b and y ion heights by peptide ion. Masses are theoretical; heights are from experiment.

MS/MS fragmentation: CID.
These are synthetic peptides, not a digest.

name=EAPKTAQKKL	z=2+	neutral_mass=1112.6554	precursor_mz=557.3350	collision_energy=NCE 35
m/z 260.197: 27 = y2
m/z 344.721: 2 = y6^2
m/z 363.693: 3 = b7^2
m/z 388.292: 6 = y3
m/z 408.769: 3 = y7^2
m/z 426.235: 3 = b4
m/z 427.740: 14 = b8^2
m/z 457.295: 86 = y8^2
m/z 491.788: 100 = b9^2
m/z 492.814: 35 = y9^2
m/z 516.350: 4 = y4
m/z 527.282: 3 = b5
m/z 587.388: 14 = y5
m/z 598.320: 2 = b6
m/z 688.435: 12 = y6
m/z 726.378: 3 = b7
m/z 854.473: 18 = b8
m/z 913.583: 11 = y8
m/z 982.568: 2 = b9
m/z 984.620: 9 = y9
//

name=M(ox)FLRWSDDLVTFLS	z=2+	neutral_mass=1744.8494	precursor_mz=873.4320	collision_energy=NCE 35
m/z 366.202: 3 = y3
m/z 467.250: 7 = y4
m/z 564.296: 4 = b4
m/z 566.318: 4 = y5
m/z 590.776: 5 = b9^2
m/z 640.311: 6 = b10^2
m/z 669.838: 4 = y11^2
m/z 679.403: 6 = y6
m/z 690.834: 12 = b11^2
m/z 726.380: 6 = y12^2
m/z 750.376: 16 = b5
m/z 764.369: 59 = b12^2
m/z 794.429: 5 = y7
m/z 799.914: 3 = y13^2
m/z 820.911: 100 = b13^2
m/z 837.408: 24 = b6
m/z 909.456: 3 = y8
m/z 952.435: 6 = b7
m/z 996.488: 3 = y9
m/z 1067.462: 8 = b8
m/z 1180.546: 14 = b9
m/z 1182.568: 3 = y10
m/z 1279.614: 47 = b10
m/z 1338.669: 4 = y11
m/z 1380.662: 9 = b11
m/z 1527.730: 5 = b12
//

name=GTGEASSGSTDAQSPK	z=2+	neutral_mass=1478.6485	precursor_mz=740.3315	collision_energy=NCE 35
m/z 244.166: 12 = y2
m/z 331.198: 32 = y3
m/z 345.140: 8 = b4
m/z 416.178: 11 = b5
m/z 417.204: 2 = y8^2
m/z 459.256: 10 = y4
m/z 503.210: 10 = b6
m/z 530.293: 23 = y5
m/z 568.265: 2 = y12^2
m/z 590.242: 14 = b7
m/z 632.786: 11 = y13^2
m/z 645.320: 26 = y6
m/z 647.263: 11 = b8
m/z 661.297: 21 = y14^2
m/z 711.821: 7 = y15^2
m/z 734.295: 2 = b9
m/z 746.368: 11 = y7
m/z 833.400: 38 = y8
m/z 835.343: 8 = b10
m/z 890.421: 88 = y9
m/z 950.370: 20 = b11
m/z 977.453: 67 = y10
m/z 1021.407: 6 = b12
m/z 1064.485: 100 = y11
m/z 1135.523: 42 = y12
m/z 1149.465: 25 = b13
m/z 1236.497: 25 = b14
m/z 1264.565: 2 = y13
//

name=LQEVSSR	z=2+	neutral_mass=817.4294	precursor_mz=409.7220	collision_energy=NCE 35
m/z 175.119: 2 = y1
m/z 242.150: 42 = b2
m/z 262.151: 2 = y2
m/z 349.183: 11 = y3
m/z 353.180: 8 = y6^2
m/z 371.193: 12 = b3
m/z 448.251: 17 = y4
m/z 470.261: 6 = b4
m/z 557.293: 1 = b5
m/z 577.294: 100 = y5
m/z 705.353: 2 = y6
//

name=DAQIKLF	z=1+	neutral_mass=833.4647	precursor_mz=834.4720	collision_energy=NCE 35
m/z 315.130: 27 = b3
m/z 407.265: 15 = y3
m/z 428.214: 34 = b4
m/z 520.349: 8 = y4
m/z 556.309: 12 = b5
m/z 648.408: 2 = y5
m/z 669.393: 100 = b6
m/z 719.445: 12 = y6
//

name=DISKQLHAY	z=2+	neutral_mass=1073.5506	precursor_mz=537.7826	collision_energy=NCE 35
m/z 182.081: 7 = y1
m/z 229.118: 14 = b2
m/z 253.118: 17 = y2
m/z 316.150: 3 = b3
m/z 380.211: 5 = y6^2
m/z 390.177: 26 = y3
m/z 411.727: 87 = b7^2
m/z 423.727: 57 = y7^2
m/z 444.245: 3 = b4
m/z 447.246: 100 = b8^2
m/z 480.269: 31 = y8^2
m/z 503.261: 8 = y4
m/z 572.304: 4 = b5
m/z 631.320: 15 = y5
m/z 685.388: 17 = b6
m/z 759.415: 11 = y6
m/z 822.447: 34 = b7
m/z 846.447: 54 = y7
m/z 893.484: 2 = b8
//

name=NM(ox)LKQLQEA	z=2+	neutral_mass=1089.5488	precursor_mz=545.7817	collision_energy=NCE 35
m/z 219.098: 10 = y2
m/z 262.086: 15 = b2
m/z 347.156: 8 = y3
m/z 358.701: 1 = y6^2
m/z 372.707: 1 = b6^2
m/z 375.170: 8 = b3
m/z 436.737: 16 = b7^2
m/z 460.240: 4 = y4
m/z 488.760: 6 = y8^2
m/z 501.258: 100 = b8^2
m/z 503.265: 6 = b4
m/z 588.299: 5 = y5
m/z 631.323: 4 = b5
m/z 716.394: 11 = y6
m/z 744.407: 16 = b6
m/z 829.478: 19 = y7
m/z 872.466: 45 = b7
//

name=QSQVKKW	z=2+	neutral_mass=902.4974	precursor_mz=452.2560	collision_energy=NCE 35
m/z 205.097: 64 = y1
m/z 216.098: 5 = b2
m/z 333.192: 41 = y2
m/z 344.156: 5 = b3
m/z 350.211: 32 = b6^2
m/z 388.227: 9 = y6^2
m/z 443.225: 50 = b4
m/z 560.355: 5 = y4
m/z 571.320: 27 = b5
m/z 688.414: 73 = y5
m/z 699.415: 100 = b6
m/z 775.446: 73 = y6
//

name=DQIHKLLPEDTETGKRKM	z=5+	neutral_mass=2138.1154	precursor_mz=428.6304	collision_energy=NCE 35
m/z 150.058: 2 = y1
m/z 240.811: 2 = y6^3
m/z 244.093: 10 = b2
m/z 278.153: 3 = y2
m/z 310.189: 5 = y5^2
m/z 311.669: 6 = b5^2
m/z 315.855: 12 = b8^3
m/z 317.508: 28 = y8^3
m/z 355.850: 12 = y9^3
m/z 357.177: 2 = b3
m/z 358.870: 60 = b9^3
m/z 360.713: 45 = y6^2
m/z 368.211: 7 = b6^2
m/z 397.212: 38 = b10^3
m/z 398.864: 24 = y10^3
m/z 431.215: 2 = y11^3
m/z 468.910: 2 = y12^3
m/z 473.279: 9 = b8^2
m/z 473.909: 10 = b12^3
m/z 475.758: 58 = y8^2
m/z 494.236: 26 = b4
m/z 506.605: 2 = y13^3
m/z 507.591: 1 = b13^3
m/z 526.598: 6 = b14^3
m/z 533.271: 100 = y9^2
m/z 537.801: 13 = b9^2
m/z 549.303: 2 = y14^3
m/z 562.349: 1 = y4
m/z 569.297: 2 = b15^3
m/z 595.314: 38 = b10^2
m/z 597.793: 3 = y10^2
m/z 619.371: 3 = y5
m/z 622.331: 1 = b5
m/z 645.838: 6 = b11^2
m/z 735.415: 2 = b6
m/z 848.499: 3 = b7
m/z 849.461: 1 = y7
//

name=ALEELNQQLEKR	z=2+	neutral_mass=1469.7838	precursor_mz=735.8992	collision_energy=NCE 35
m/z 303.214: 41 = y2
m/z 314.171: 7 = b3
m/z 432.257: 24 = y3
m/z 443.214: 17 = b4
m/z 458.254: 6 = y7^2
m/z 514.796: 22 = y8^2
m/z 545.341: 28 = y4
m/z 556.298: 9 = b5
m/z 579.317: 49 = y9^2
m/z 643.839: 66 = y10^2
m/z 670.341: 6 = b6
m/z 673.399: 29 = y5
m/z 700.381: 17 = y11^2
m/z 798.399: 8 = b7
m/z 801.458: 36 = y6
m/z 915.501: 100 = y7
m/z 926.458: 10 = b8
m/z 1028.585: 42 = y8
m/z 1039.542: 10 = b9
m/z 1157.627: 20 = y9
m/z 1168.584: 14 = b10
m/z 1286.670: 13 = y10
m/z 1296.679: 3 = b11
//

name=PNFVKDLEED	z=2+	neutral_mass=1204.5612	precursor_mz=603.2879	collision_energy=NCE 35
m/z 212.103: 32 = b2
m/z 263.087: 13 = y2
m/z 359.171: 34 = b3
m/z 392.130: 6 = y3
m/z 407.727: 7 = b7^2
m/z 424.206: 2 = y7^2
m/z 458.240: 42 = b4
m/z 472.248: 11 = b8^2
m/z 497.740: 10 = y8^2
m/z 505.214: 14 = y4
m/z 536.769: 100 = b9^2
m/z 554.761: 10 = y9^2
m/z 586.335: 22 = b5
m/z 620.241: 4 = y5
m/z 701.362: 18 = b6
m/z 748.336: 60 = y6
m/z 814.446: 25 = b7
m/z 847.404: 59 = y7
m/z 943.488: 58 = b8
m/z 994.473: 88 = y8
m/z 1072.531: 9 = b9
m/z 1108.516: 20 = y9
//

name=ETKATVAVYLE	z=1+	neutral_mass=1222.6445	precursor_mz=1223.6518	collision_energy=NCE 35
m/z 424.208: 2 = y3
m/z 430.230: 2 = b4
m/z 531.277: 2 = b5
m/z 594.313: 10 = y5
m/z 630.346: 13 = b6
m/z 693.382: 2 = y6
m/z 701.383: 10 = b7
m/z 794.429: 2 = y7
m/z 800.451: 43 = b8
m/z 865.467: 3 = y8
m/z 963.515: 62 = b9
m/z 993.562: 7 = y9
m/z 1076.599: 100 = b10
m/z 1094.609: 19 = y10
//

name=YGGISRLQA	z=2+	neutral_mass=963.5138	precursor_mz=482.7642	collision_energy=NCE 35
m/z 218.114: 5 = y2
m/z 221.092: 13 = b2
m/z 278.114: 12 = b3
m/z 317.669: 3 = b6^2
m/z 331.198: 4 = y3
m/z 372.722: 5 = y7^2
m/z 374.211: 2 = b7^2
m/z 391.198: 26 = b4
m/z 401.233: 4 = y8^2
m/z 438.240: 100 = b8^2
m/z 487.299: 2 = y4
m/z 574.331: 78 = y5
m/z 634.331: 13 = b6
m/z 687.415: 12 = y6
m/z 744.436: 20 = y7
m/z 747.415: 18 = b7
m/z 801.458: 12 = y8
//